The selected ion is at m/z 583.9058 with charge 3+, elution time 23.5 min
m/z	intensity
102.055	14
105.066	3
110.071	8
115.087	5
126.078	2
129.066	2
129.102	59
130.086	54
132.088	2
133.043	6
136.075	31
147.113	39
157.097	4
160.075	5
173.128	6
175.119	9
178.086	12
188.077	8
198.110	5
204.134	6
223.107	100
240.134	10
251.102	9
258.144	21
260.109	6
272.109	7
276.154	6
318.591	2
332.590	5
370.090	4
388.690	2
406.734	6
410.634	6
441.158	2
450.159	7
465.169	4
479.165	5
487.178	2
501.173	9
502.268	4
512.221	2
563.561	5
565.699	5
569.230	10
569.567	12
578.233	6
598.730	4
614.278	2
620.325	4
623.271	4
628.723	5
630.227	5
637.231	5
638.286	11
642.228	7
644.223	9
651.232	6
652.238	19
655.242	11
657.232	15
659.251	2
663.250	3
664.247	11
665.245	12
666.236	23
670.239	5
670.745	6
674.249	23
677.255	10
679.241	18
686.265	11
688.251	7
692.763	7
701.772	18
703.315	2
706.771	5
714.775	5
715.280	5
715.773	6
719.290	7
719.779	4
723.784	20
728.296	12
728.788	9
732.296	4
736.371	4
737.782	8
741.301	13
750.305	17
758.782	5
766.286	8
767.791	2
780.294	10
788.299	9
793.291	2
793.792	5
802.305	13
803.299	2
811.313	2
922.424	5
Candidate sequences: unassigned
Observed mass: 1748.696 Da

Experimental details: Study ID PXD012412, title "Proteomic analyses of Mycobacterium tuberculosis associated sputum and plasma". Organisms in this study: Mycobacterium tuberculosis and Homo sapiens. Sample details: material: blood plasma; extract: FASP tryptic digest. The digest was prepared with trypsin. Mass spectrometer Q Exactive, fragmentation HCD.